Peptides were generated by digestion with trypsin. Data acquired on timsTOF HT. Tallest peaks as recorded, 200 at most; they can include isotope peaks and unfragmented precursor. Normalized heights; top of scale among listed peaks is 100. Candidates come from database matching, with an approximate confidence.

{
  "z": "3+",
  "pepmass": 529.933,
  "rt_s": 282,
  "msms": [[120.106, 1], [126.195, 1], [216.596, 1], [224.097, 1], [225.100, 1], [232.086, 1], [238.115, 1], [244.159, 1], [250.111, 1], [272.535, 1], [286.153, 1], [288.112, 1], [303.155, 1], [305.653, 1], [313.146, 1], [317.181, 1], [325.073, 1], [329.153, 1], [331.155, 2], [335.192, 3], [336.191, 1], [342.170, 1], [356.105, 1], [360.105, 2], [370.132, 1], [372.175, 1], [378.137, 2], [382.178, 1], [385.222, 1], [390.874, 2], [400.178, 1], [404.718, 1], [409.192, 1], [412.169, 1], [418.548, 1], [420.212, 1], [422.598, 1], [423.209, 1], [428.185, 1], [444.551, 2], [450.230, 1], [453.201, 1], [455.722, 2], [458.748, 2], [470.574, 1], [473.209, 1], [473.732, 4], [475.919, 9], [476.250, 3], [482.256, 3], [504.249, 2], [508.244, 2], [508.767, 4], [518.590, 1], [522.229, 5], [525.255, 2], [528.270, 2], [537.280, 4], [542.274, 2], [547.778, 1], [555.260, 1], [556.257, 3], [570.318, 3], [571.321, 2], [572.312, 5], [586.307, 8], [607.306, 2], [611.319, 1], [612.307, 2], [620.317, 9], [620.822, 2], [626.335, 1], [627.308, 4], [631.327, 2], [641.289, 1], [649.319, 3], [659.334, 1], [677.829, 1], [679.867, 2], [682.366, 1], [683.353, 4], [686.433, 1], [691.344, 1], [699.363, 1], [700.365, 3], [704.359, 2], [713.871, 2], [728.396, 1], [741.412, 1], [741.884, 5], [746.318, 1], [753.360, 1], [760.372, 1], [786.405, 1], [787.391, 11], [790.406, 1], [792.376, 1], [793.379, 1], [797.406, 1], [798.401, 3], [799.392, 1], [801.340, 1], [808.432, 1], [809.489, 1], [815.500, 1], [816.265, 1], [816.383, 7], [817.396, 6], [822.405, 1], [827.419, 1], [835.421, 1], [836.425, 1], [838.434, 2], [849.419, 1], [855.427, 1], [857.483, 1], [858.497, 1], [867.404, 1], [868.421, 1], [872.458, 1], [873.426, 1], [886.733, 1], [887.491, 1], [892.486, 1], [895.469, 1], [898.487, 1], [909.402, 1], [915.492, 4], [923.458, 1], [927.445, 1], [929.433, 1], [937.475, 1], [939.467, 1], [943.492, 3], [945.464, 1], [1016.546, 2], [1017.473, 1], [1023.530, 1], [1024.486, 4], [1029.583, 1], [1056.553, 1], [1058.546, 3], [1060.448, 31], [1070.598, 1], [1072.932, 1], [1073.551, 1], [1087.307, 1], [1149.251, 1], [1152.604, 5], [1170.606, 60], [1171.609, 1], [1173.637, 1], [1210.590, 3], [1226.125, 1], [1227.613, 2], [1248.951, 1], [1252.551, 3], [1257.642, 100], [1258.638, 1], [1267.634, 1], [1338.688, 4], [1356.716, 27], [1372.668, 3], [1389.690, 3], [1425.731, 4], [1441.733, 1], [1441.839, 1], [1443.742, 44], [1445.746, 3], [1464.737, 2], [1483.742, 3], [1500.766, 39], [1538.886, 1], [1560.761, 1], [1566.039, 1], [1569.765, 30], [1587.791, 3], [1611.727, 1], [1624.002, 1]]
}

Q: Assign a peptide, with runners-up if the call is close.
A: SGSVSPGTKSEVHTSK
Match confidence: confident, 99%

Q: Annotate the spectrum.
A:
b4-H2O 313.146
y3-H2O 317.181
b4 331.155
y3 335.192
y6-NH3 2+ 342.170
b5-H2O 400.178
y9 2+ 508.767
y10-H2O 2+ 528.270
y10 2+ 537.280
y12-H2O 2+ 620.317
y12-H2O 2+ isotope 620.822
b13 2+ 627.308
b14 2+ 677.829
y6 700.365
y14-NH3 2+ 713.871
y15-H2O 2+ 741.884
y7 787.391
y8 915.492
y9 1016.546
b11 1017.473
y10-NH3 1056.553
y10 1073.551
y11-H2O 1152.604
y11 1170.606
y11 isotope 1171.609
y12 1257.642
y12 isotope 1258.638
y13-H2O 1338.688
y13 1356.716
y14-H2O 1425.731
y14 1443.742
y15-NH3 1483.742
y15 1500.766
precursor 1587.791